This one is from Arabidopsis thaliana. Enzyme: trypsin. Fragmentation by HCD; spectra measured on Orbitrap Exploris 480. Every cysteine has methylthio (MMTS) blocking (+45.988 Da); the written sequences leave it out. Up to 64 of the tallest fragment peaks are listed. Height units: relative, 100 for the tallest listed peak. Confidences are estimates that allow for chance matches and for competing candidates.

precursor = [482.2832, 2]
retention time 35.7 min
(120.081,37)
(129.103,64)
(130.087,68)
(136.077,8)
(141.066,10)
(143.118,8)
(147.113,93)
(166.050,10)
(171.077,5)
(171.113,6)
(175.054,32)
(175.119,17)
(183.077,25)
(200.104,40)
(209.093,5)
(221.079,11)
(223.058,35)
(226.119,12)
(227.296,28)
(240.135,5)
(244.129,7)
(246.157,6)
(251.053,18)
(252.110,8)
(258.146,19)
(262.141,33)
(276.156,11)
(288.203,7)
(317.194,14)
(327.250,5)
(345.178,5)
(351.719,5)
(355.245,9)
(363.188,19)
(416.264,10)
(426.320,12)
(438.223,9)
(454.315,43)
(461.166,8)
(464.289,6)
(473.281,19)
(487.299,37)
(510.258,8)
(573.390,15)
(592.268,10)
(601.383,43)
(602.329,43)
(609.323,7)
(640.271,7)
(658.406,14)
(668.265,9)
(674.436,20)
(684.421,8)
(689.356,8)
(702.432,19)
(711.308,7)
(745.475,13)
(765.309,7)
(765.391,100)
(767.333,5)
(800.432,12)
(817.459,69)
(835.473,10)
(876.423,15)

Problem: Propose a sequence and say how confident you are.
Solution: RVVVFTDK
Certainty: 99%

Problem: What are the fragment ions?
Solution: 147.113 [y1] | 262.141 [y2] | 363.188 [y3] | 510.258 [y4] | 609.323 [y5] | 355.245 [b3] | 454.315 [b4] | 601.383 [b5] | 702.432 [b6] | 351.719 [b6^2] | 817.459 [b7] | 129.103 [y1-H2O] | 130.087 [y1-NH3] | 244.129 [y2-H2O] | 345.178 [y3-H2O] | 684.421 [b6-H2O] | 800.432 [b7-NH3] | 327.250 [a3] | 426.320 [a4] | 573.390 [a5] | 674.436 [a6] | 473.281 [prec-H2O^2] | 120.081 [immonium F]